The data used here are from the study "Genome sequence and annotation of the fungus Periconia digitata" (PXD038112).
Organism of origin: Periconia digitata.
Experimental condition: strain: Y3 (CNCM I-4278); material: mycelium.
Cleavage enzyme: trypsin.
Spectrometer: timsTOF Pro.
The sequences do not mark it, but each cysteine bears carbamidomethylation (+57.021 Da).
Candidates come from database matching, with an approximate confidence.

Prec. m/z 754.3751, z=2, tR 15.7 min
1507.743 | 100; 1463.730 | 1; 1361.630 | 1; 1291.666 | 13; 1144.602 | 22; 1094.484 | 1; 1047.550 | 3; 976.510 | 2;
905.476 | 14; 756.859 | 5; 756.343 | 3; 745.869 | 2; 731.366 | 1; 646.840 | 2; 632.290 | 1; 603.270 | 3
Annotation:
905.476  y8+
976.510  y9+
1047.550  y10+
1144.602  y11+
1291.666  y12+
603.270  b6+
1094.484  b10+
1361.630  b13+
745.869  prec-NH3++
1507.743  prec+
Possible sequences:
1. TDFPAAPQHEPAVK (confidence 99%)
Modifications: none
Molecular formula: C68H102N18O21
Calculated mass: 1506.7467 Da
Intensity explained: 92%
Bonds covered: 7 of 13
Protein's organism: Periconia digitata
Neutral mass: 1506.736 Da